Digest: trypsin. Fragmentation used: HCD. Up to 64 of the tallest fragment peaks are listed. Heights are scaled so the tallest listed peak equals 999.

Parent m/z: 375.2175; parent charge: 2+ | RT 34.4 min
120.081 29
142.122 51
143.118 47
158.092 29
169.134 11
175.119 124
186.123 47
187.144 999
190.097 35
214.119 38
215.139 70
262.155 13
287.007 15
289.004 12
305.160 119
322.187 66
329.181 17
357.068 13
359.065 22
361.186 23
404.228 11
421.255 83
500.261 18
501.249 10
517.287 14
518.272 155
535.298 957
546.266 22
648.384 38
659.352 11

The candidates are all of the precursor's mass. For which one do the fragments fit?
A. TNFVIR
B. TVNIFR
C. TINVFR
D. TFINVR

C; TINVFR.

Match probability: 99%
Fragment assignments: y1+ 175.119, y2+ 322.187, y3+ 421.255, y4+ 535.298, y5+ 648.384, b2+ 215.139, b3+ 329.181, y1-NH3+ 158.092, y2-NH3+ 305.160, y3-NH3+ 404.228, y4-H2O+ 517.287, y4-NH3+ 518.272, a2+ 187.144, int(NV-CO) 186.123, int(NV) 214.119, int(NVF) 361.186, F immonium 120.081